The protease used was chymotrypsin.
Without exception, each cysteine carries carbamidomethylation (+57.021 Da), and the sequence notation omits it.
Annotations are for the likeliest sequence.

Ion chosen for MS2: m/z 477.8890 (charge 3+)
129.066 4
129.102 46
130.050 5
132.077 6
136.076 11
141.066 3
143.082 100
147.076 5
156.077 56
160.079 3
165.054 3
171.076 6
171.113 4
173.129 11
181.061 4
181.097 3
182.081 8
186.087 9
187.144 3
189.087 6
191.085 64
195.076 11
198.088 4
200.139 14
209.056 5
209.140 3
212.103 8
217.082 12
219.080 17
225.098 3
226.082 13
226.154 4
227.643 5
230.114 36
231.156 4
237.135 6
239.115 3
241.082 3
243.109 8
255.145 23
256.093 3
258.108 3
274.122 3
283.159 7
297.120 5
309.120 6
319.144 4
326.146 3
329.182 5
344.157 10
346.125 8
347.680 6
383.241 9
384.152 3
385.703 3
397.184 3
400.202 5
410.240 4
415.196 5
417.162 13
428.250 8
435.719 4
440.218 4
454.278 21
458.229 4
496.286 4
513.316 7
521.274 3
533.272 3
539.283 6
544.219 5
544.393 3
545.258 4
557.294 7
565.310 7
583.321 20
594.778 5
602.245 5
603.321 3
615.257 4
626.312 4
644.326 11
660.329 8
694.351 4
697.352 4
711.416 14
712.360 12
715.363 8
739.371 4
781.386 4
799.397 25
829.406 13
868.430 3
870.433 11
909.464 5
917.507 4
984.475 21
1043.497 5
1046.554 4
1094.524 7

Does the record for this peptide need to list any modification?
None.

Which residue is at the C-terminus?
Histidine (H).

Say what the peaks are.
m/z 156.077: y1 +H
m/z 255.145: y2 +V
m/z 383.241: y3 +K
m/z 454.278: y4 +A
m/z 227.643: y4^2+
m/z 583.321: y5 +E
m/z 712.360: y6 +E
m/z 799.397: y7 +S
m/z 400.202: y7^2+
m/z 870.433: y8 +A
m/z 435.719: y8^2+
m/z 984.475: y9 +N
m/z 219.080: b2 +SM
m/z 237.135: y2-18
m/z 565.310: y5-18
m/z 283.159: y5-18^2+
m/z 694.351: y6-18
m/z 347.680: y6-18^2+
m/z 781.386: y7-18
m/z 1094.524: y10-18
m/z 544.219: b5-18
m/z 615.257: b6-18
m/z 191.085: a2
m/z 326.146: int. TQN-18
m/z 329.182: int. EAK
m/z 344.157: int. TQN
m/z 346.125: int. SEE
m/z 415.196: int. TQNA
m/z 417.162: int. ASEE
m/z 428.250: int. EAKV
m/z 458.229: int. EEAK

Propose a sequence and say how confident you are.
SMTQNASEEAKVH [99%]

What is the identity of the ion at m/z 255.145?
m/z 255.145 is assigned as y2, that is, the last 2 residues (VH), charge 1+.

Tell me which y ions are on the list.
y1, y2, y3, y4, y5, y6, y7, y8 and y9.

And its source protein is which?
ANK_REP_REGION domain-containing protein (CELE_T07C4.3, A0A8S4SL88), residues 307 to 319.